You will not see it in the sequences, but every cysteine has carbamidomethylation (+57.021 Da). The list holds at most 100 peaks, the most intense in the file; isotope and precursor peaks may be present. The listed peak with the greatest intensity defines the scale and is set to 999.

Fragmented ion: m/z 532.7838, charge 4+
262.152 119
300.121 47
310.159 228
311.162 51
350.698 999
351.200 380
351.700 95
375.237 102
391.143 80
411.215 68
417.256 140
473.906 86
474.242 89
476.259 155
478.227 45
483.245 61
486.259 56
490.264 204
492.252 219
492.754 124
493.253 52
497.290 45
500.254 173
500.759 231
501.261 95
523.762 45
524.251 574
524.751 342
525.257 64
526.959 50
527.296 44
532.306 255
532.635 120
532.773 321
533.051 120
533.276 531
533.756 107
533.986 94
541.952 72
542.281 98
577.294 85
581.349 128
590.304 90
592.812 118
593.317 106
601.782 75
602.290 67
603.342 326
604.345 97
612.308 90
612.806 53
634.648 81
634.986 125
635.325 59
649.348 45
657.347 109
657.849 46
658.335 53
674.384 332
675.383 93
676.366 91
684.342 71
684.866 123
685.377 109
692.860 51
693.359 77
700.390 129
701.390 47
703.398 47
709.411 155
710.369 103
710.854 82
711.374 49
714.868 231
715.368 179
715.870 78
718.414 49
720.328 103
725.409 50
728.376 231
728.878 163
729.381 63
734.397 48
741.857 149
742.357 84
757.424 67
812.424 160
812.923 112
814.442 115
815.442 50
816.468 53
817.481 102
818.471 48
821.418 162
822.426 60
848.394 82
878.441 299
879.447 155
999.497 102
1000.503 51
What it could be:
1. LLK(+226.08)GAPVSHPSDPWNKR [fair, 80%]
Precursor neutral mass: 2127.106 Da
Identified fragments: 300.12 [int. PSD] | 350.70 [y(5)++] | 351.20 [y(5)++ isotope] | 351.70 [y(5)++ 2nd isotope] | 417.26 [y(3)+] | 473.91 [y(12)+++] | 474.24 [y(12)+++ isotope] | 500.25 [y(8)++] | 581.35 [b(3)+] | 603.34 [y(4)+] | 604.35 [y(4)+ isotope] | 612.31 [y(10)++] | 612.81 [y(10)++ isotope] | 634.65 [y(15)+++] | 634.99 [y(15)+++ isotope] | 635.33 [y(15)+++ 2nd isotope] | 657.35 [b(11)++] | 657.85 [b(11)++ isotope] | 700.39 [y(5)+] | 701.39 [y(5)+ isotope] | 709.41 [b(5)+] | 710.37 [y(12)++] | 714.87 [b(12)++] | 715.37 [b(12)++ isotope] | 715.87 [b(12)++ 2nd isotope] | 999.50 [y(8)+] | 1000.50 [y(8)+ isotope]

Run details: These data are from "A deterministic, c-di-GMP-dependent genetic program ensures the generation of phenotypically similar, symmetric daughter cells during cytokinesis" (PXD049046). Derived from Myxococcus xanthus. Experimental condition: material: cells; treatment: biotin 100 µM and cephalexin 35 µg/ml; time: 4 h; medium: 1% CTT liquid medium; extract: streptavidin enrichment of biotinylated proteins, on-bead tryptic digest. The peptides come from proteins digested with trypsin. The instrument in this experiment was Orbitrap Exploris 480; ions were fragmented by HCD.